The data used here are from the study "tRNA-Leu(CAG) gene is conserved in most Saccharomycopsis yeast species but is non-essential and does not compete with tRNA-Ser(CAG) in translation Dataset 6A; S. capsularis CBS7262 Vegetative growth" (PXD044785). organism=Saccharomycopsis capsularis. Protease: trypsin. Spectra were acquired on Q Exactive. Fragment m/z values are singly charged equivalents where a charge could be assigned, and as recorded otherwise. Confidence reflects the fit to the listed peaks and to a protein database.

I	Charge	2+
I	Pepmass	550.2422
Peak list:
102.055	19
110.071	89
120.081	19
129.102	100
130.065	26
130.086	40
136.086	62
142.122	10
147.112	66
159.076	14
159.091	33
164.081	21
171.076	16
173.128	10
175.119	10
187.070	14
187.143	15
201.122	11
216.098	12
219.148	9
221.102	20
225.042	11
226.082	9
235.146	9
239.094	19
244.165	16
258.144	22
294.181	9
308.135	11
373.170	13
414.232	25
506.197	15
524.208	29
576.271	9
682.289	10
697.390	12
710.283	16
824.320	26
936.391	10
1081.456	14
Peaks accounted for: 147.112: y1 +K | 576.271: y4 +WNE | 936.391: y8 | 164.081: b1 +[+26.0157]-H | 221.102: b2 +G | 308.135: b3 +S | 524.208: b5 +SE | 710.283: b6 +W | 824.320: b7 +N | 129.102: y1-H2O | 130.086: y1-NH3 | 258.144: y2-H2O | 373.170: y3-NH3 | 506.197: b5-H2O | 136.086: a1 | 682.289: a6 | 102.055: imm(E) | 110.071: imm(H) | 159.091: imm(W)
Sequences that fit:
1. [+26.0157]-HGSSEWNEK (85%)
2. other (15%)
Mods: an acetaldehyde adduct on the N-terminus
Calculated mass: 1098.4730 Da
Share of listed intensity explained: 68%